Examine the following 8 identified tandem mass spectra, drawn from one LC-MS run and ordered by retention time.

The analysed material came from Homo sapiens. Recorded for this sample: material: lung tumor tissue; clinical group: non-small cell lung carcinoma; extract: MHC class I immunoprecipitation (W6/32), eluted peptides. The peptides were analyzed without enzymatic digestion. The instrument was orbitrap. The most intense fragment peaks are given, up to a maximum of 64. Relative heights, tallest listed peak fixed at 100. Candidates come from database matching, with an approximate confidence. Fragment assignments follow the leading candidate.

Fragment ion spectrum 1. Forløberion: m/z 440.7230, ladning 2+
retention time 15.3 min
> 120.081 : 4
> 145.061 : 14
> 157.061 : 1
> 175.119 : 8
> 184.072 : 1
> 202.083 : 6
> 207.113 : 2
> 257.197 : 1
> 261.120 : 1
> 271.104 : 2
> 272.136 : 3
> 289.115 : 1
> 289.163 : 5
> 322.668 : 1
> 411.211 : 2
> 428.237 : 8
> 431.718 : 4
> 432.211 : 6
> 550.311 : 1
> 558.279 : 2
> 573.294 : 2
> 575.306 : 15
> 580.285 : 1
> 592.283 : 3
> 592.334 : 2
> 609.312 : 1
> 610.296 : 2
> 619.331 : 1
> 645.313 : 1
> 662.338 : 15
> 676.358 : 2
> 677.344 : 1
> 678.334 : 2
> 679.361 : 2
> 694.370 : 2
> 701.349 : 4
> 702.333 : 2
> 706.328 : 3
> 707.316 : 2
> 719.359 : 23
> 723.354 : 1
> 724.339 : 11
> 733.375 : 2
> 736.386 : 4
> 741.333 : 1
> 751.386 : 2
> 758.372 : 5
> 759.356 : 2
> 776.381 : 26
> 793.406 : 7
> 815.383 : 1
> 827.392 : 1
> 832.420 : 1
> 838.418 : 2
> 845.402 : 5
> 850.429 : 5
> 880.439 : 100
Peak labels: y1 at 175.119, y2 at 289.163, y4 at 592.334, y5 at 679.361, y6 at 736.386, y7 at 793.406, b2 at 145.061, b3 at 202.083, b4 at 289.115, b6 at 592.283, b7 at 706.328, y2-NH3 at 272.136, y3-NH3 at 428.237, y4-NH3 at 575.306, y5-NH3 at 662.338, y6-NH3 at 719.359, y7-NH3 at 776.381, b3-H2O at 184.072, b4-H2O at 271.104, a4 at 261.120, a7 at 678.334, precursor-H2O²⁺ at 431.718, precursor-NH3²⁺ at 432.211, precursor at 880.439, Imm-F at 120.081
Interpretation: SGGSFRNR, 95%

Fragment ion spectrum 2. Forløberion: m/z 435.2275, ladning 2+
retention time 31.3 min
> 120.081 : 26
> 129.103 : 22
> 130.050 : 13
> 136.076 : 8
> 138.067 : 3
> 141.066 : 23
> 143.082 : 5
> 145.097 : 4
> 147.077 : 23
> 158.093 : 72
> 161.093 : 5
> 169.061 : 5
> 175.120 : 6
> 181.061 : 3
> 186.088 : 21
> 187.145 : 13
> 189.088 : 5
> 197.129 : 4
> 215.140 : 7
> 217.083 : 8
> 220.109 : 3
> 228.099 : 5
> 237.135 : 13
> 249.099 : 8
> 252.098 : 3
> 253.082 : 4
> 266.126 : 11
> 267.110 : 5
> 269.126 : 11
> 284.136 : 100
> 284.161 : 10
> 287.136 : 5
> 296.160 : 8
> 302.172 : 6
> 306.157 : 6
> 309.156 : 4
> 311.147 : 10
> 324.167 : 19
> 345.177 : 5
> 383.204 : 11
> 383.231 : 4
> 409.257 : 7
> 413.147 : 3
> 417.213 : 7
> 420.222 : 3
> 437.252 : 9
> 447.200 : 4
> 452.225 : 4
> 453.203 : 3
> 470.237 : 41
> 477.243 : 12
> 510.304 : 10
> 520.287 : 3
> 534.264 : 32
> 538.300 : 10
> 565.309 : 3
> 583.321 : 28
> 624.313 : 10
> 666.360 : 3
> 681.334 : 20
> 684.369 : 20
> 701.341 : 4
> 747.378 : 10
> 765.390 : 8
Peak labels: y1 at 147.077, y2 at 284.136, y3 at 383.204, y4 at 470.237, y5 at 583.321, y6 at 684.369, b2 at 186.088, b3 at 287.136, y1-NH3 at 130.050, y2-H2O at 266.126, y2-NH3 at 267.110, y4-H2O at 452.225, y5-H2O at 565.309, y6-H2O at 666.360, b2-NH3 at 169.061, b3-H2O at 269.126, a2 at 158.093, internal TL-CO at 187.145, internal TL-H2O at 197.129, internal TL at 215.140, internal VH at 237.135, internal TLS-H2O at 284.161, internal TLS at 302.172, internal SVH-H2O at 306.157, internal SVH at 324.167, internal LSVH at 437.252
Interpretation: NATLSVHQ, 98%

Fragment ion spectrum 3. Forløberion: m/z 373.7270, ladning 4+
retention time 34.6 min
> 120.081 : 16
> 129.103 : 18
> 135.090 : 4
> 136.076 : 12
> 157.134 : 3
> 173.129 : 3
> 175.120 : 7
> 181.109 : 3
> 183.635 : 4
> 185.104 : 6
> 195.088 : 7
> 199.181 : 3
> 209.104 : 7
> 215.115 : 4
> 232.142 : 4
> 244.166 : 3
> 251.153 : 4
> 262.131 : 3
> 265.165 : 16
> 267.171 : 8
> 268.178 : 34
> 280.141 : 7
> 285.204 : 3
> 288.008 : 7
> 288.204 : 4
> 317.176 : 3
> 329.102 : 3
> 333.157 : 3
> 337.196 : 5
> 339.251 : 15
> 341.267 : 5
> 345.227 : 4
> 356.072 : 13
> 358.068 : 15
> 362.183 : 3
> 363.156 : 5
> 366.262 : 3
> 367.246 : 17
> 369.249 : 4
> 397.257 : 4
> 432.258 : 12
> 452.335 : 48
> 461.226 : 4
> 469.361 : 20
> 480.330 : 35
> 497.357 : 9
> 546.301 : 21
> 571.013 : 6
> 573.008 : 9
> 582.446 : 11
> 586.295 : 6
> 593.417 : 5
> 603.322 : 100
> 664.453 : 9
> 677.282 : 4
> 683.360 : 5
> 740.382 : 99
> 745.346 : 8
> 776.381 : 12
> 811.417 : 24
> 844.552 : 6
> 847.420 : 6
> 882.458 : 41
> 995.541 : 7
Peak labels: y2 at 232.142, y3 at 345.227, y4 at 432.258, y5 at 546.301, y6 at 603.322, y7 at 740.382, y8 at 811.417, y9 at 882.458, y10 at 995.541, b2 at 285.204, b4 at 497.357, y2-NH3 at 215.115, y6-NH3 at 586.295, y7-NH3²⁺ at 362.183, b2-NH3 at 268.178, b3-H2O at 366.262, b3-NH3 at 367.246, b3-H2O²⁺ at 183.635, b4-NH3 at 480.330, b5-NH3 at 593.417, b6-NH3 at 664.453, a4 at 469.361, internal AH-CO at 181.109, internal HG at 195.088, internal AH at 209.104, internal AAH at 280.141, internal LIAA at 369.249
Interpretation: KRVLIAAHGNSLRG, 99%

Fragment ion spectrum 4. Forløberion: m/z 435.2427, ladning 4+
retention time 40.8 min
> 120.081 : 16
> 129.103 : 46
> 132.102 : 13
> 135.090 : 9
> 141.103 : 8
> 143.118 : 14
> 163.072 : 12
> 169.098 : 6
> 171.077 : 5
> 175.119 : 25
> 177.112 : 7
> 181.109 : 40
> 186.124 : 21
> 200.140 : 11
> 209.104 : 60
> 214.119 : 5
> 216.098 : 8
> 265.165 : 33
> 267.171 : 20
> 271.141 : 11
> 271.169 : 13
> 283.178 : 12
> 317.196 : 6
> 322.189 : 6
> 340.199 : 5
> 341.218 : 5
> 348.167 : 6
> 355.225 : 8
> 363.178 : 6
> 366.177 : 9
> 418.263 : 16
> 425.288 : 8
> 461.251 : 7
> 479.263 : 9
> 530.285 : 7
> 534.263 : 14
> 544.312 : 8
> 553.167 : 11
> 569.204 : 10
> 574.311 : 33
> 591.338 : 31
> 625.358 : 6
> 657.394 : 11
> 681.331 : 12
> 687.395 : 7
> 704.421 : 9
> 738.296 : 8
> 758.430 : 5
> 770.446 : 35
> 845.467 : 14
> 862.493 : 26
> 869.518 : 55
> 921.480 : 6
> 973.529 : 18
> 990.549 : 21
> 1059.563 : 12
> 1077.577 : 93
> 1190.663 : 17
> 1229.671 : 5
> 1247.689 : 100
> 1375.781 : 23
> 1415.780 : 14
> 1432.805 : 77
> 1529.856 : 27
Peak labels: y1 at 175.119, y4 at 591.338, y5 at 704.421, y7 at 862.493, y8 at 990.549, y9 at 1077.577, y10 at 1190.663, y11 at 1247.689, y12 at 1375.781, y13 at 1432.805, y14 at 1529.856, b2 at 209.104, b4 at 363.178, b12²⁺ at 574.311, y5-NH3 at 687.395, y6-NH3 at 758.430, y7-NH3 at 845.467, y8-NH3 at 973.529, y9-H2O at 1059.563, y11-H2O at 1229.671, y13-NH3 at 1415.780, b6-H2O at 530.285, b7-H2O²⁺ at 322.189, a2 at 181.109, internal AP-CO at 141.103, internal AP at 169.098, internal GK at 186.124, internal SQ at 216.098, internal PGK at 283.178, internal PGKG at 340.199
Interpretation: HAPGKGLSQSALPYRR, 99%

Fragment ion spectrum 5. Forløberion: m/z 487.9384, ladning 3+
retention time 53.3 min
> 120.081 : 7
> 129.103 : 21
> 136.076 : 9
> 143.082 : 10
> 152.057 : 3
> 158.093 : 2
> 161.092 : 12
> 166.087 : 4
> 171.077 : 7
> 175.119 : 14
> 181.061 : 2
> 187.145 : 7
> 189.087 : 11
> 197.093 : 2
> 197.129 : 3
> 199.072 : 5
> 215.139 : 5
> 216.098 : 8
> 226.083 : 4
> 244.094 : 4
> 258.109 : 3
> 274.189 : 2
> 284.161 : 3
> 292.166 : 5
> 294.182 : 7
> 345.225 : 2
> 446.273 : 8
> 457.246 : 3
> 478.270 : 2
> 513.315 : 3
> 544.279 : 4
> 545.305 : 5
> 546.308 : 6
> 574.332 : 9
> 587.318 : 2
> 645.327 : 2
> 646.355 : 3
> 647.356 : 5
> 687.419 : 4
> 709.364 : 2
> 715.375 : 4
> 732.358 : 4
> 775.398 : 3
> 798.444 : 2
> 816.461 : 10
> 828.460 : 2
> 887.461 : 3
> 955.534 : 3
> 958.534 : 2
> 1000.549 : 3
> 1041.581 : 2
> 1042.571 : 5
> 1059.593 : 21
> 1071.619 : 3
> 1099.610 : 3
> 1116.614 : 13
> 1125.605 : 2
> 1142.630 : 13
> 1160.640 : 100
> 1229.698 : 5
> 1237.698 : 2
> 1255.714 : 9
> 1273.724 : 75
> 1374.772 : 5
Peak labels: y1 at 175.119, y2 at 274.189, y3 at 345.225, y4 at 446.273, y5 at 574.332, y6 at 687.419, y7 at 816.461, y9 at 1059.593, y10 at 1160.640, y11 at 1273.724, y12 at 1374.772, b2 at 189.087, b6 at 646.355, b7 at 775.398, y1-NH3 at 158.093, y7-H2O at 798.444, y8-NH3 at 955.534, y8-NH3²⁺ at 478.270, y9-H2O at 1041.581, y9-NH3 at 1042.571, y10-H2O at 1142.630, y11-H2O at 1255.714, b2-H2O at 171.077, b3-H2O at 284.161, a2 at 161.092, internal TI-CO at 187.145, internal TI-H2O at 197.129, internal TI at 215.139
Interpretation: STITSREIQTAVR, 99%

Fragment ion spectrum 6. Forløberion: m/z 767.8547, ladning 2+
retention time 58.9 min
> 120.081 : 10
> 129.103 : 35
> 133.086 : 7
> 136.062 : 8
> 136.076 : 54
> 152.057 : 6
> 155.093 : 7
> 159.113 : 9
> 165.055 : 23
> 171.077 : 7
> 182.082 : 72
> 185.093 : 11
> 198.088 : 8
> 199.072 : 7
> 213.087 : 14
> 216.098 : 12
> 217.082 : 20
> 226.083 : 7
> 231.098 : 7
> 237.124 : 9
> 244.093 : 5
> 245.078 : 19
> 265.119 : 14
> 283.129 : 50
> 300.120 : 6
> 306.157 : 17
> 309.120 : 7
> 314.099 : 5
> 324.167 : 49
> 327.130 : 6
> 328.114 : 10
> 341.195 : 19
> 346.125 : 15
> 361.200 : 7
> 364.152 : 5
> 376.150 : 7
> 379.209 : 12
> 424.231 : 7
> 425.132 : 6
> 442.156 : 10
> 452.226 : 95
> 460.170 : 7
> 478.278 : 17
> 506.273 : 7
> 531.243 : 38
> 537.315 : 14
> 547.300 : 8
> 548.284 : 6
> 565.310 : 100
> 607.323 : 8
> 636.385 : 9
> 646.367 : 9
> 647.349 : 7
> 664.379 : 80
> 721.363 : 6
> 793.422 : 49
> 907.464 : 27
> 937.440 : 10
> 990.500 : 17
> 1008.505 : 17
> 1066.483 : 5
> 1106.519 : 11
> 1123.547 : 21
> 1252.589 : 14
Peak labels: y1 at 182.082, y2 at 283.129, b3 at 324.167, b4 at 452.226, b5 at 565.310, b6 at 664.379, b7 at 793.422, b8 at 907.464, b9 at 1008.505, b10 at 1123.547, b11 at 1252.589, y2-H2O at 265.119, b3-H2O at 306.157, b5-H2O at 547.300, b5-NH3 at 548.284, b6-H2O at 646.367, b6-NH3 at 647.349, b9-H2O at 990.500, b10-NH3 at 1106.519, a2 at 159.113, a4 at 424.231, a5 at 537.315, a6 at 636.385, internal NT-H2O at 198.088, internal TD-H2O at 199.072, internal ET-H2O at 213.087, internal NT at 216.098, internal TD at 217.082, internal EN-H2O at 226.083, internal ET at 231.098, internal EN at 244.093, internal DE at 245.078, internal TDE-H2O at 328.114, internal TDE at 346.125, internal HQL at 379.209, internal ENTD at 460.170, internal VHQL at 478.278, Imm-Y at 136.076
Interpretation: SVHQLVENTDETY, 99%

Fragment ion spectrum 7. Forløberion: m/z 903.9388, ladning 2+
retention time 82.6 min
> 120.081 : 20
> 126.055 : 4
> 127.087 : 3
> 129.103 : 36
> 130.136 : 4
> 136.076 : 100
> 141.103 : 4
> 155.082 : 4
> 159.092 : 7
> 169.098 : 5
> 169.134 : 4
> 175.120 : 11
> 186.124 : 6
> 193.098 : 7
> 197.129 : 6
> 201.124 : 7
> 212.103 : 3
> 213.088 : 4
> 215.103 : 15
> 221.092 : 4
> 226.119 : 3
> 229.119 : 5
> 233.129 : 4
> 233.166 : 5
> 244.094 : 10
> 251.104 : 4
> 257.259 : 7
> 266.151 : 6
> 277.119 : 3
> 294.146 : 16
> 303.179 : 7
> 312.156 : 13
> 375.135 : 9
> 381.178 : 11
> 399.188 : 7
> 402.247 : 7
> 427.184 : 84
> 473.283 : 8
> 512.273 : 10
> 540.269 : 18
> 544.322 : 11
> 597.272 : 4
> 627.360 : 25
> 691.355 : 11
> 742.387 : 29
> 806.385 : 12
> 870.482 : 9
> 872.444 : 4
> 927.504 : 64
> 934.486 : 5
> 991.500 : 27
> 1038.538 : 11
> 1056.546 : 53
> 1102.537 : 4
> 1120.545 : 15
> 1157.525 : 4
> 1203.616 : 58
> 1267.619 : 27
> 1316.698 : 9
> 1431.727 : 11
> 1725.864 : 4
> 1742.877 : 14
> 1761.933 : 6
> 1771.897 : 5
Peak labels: y1 at 175.120, y2 at 303.179, y3 at 402.247, y4 at 473.283, y5 at 544.322, y6 at 691.355, y7 at 806.385, y8 at 934.486, y9 at 991.500, y10 at 1120.545, y11 at 1267.619, b2 at 213.088, b3 at 312.156, b4 at 427.184, b5 at 540.269, y6-CH4SO at 627.360, y7-CH4SO at 742.387, y8-CH4SO at 870.482, y9-CH4SO at 927.504, y10-CH4SO at 1056.546, y10-H2O at 1102.537, y11-CH4SO at 1203.616, y12-CH4SO at 1316.698, y13-CH4SO at 1431.727, b3-H2O at 294.146, a4 at 399.188, a5 at 512.273, Imm-F at 120.081
Interpretation: (pyro)-QTVDLFEGKDM(ox)AAVQR, 99%

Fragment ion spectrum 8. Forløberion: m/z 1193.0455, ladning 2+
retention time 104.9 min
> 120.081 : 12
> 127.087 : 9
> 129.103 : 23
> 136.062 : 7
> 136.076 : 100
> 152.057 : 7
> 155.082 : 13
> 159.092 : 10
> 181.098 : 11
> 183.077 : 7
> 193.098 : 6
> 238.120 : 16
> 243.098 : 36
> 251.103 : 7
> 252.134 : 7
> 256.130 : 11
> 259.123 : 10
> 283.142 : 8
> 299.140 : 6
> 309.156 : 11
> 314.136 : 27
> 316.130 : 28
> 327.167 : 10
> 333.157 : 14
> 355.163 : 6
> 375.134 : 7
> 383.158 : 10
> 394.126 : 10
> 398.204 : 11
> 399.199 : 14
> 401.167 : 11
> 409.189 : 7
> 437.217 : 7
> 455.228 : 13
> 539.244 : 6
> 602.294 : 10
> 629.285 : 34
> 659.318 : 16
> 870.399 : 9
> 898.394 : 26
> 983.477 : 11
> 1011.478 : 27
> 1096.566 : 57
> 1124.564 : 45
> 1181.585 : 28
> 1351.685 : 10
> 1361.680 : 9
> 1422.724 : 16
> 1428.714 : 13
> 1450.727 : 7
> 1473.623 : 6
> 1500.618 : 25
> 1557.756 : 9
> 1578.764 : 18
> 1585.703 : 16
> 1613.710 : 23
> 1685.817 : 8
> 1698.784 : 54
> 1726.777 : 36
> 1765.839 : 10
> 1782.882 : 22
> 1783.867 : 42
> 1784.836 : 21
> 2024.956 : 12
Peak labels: y2 at 333.157, y5 at 602.294, y6 at 659.318, y12 at 1428.714, y13 at 1557.756, y15 at 1685.817, y16 at 1782.882, b2 at 243.098, b3 at 314.136, b4 at 401.167, b14 at 1500.618, b15 at 1613.710, b16 at 1726.777, y2-NH3 at 316.130, y16-NH3 at 1765.839, b4-H2O at 383.158, a15 at 1585.703, a16 at 1698.784, internal GPT-H2O at 238.120, internal GPT at 256.130, internal GPTA at 327.167, internal PGAE at 355.163, internal PTAQ at 398.204, Imm-W at 159.092
Interpretation: (ac)-AEASSDPGAEEREELLGPTAQW, 99%